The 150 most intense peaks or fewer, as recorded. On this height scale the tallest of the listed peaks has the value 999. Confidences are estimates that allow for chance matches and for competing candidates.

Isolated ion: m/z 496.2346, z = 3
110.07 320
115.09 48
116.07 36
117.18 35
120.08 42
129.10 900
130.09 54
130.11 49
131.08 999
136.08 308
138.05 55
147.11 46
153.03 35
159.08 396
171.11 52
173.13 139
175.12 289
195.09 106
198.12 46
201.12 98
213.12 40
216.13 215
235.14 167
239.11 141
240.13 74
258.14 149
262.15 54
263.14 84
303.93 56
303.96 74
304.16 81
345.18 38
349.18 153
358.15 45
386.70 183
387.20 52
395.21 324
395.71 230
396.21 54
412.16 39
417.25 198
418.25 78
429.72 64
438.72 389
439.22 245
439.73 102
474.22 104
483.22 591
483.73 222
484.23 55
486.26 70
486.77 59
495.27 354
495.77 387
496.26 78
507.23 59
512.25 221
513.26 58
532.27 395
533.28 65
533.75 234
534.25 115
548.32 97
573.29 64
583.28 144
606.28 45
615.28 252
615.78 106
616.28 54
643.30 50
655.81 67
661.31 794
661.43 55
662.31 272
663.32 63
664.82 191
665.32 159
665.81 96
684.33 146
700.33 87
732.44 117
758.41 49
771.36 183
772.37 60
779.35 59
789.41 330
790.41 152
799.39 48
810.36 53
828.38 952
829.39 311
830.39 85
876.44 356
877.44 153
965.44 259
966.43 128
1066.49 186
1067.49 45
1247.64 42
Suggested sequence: SAVYTHGSTAYSSR
How sure: almost certain
Mods: none; Formula: C63H95N19O23; Theoretical neutral mass: 1485.6848 Da; Bonds covered: 13 of 13; Species: Mus musculus; Order not shown by the fragments: none
Peak labels: Imm-H 110.07, a2 131.08, Imm-Y 136.08, b2 159.08, internal-AV 171.11, y1 175.12, internal-HG 195.09, internal-VY-CO 235.14, internal-TH 239.11, b3-H2O 240.13, b3 258.14, y2 262.15, internal-VY 263.14, y3 349.18, y9-H2O++ 474.22, y9++ 483.22, y9++ isotope 483.73, y9++ 2nd isotope 484.23, y4 512.25, y4 isotope 513.26, y10++ 533.75, y5 583.28, y11-H2O++ 606.28, y11++ 615.28, y11++ isotope 615.78, y11++ 2nd isotope 616.28, y12-H2O++ 655.81, y12++ 664.82, y12++ isotope 665.32, y12++ 2nd isotope 665.81, y6 684.33, y13++ 700.33, y7 771.36, y7 isotope 772.37, y8-H2O 810.36, y8 828.38, y8 isotope 829.39, y8 2nd isotope 830.39, y9 965.44, y10 1066.49

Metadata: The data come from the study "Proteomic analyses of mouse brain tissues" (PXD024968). Sample from Mus musculus. Enzymatic digestion was performed using trypsin. Instrument used: Q Exactive HF. Fragmentation used: HCD.